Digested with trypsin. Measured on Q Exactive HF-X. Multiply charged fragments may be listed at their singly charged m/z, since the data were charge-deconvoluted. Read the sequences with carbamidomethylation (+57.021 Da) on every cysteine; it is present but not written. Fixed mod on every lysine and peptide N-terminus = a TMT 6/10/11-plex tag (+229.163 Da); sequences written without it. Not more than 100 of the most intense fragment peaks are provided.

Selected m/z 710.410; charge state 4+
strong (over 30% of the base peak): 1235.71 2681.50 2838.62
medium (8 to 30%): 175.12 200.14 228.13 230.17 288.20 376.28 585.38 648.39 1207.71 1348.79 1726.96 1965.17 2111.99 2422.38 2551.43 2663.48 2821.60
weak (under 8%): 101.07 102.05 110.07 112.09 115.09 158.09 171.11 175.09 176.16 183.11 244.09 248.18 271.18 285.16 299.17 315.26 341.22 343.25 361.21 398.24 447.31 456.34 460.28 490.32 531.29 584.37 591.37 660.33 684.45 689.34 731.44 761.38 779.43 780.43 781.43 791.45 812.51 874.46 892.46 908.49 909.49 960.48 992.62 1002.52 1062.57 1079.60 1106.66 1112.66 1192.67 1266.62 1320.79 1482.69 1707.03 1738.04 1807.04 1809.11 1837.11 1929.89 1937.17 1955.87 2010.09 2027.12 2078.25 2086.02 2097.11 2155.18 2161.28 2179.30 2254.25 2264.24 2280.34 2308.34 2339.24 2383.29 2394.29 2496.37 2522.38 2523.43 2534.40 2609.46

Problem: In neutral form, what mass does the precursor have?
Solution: 2837.611 Da; that is (m/z − 1.00728) times 4.

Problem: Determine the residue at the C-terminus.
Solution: Arginine (R)

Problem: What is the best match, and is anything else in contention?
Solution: LLEVQGSRPGKNVQLTENEIR (prob. 99%)

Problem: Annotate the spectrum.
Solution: {"immonium Q": 101.07, "immonium E": 102.05, "immonium R-17": 112.09, "y1-17": 158.09, "y1": 175.12, "whole tag": 230.17, "y2-17": 271.18, "int VQG": 285.16, "y2": 288.20, "a1": 315.26, "int VQL": 341.22, "b1": 343.25, "b2": 456.34, "y4": 531.29, "b3": 585.38, "y5": 660.33, "b4": 684.45, "y6": 761.38, "b5": 812.51, "y7": 874.46, "y8": 1002.52, "b8": 1112.66, "y13": 1726.96, "b12": 1738.04, "a13": 1809.11, "b13": 1837.11, "a14": 1937.17, "b14": 1965.17, "y16-17": 2010.09, "y16": 2027.12, "b15": 2078.25, "y17": 2155.18, "b16-18": 2161.28, "b16": 2179.30, "y18": 2254.25, "a17": 2280.34, "b17": 2308.34, "y19": 2383.29, "b18": 2422.38, "y20": 2496.37, "a19": 2523.43, "b19-17": 2534.40, "b19": 2551.43, "precursor": 2838.62}

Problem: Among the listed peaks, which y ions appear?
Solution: y1, y2, y4, y5, y6, y7, y8, y13, y16, y17, y18, y19 and y20.

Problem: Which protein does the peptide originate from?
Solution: Serine/threonine-protein phosphatase PP1-alpha catalytic subunit (PPP1CA, P62136), residues 16 to 36.

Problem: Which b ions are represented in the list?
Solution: b1, b2, b3, b4, b5, b8, b12, b13, b14, b15, b16, b17, b18 and b19.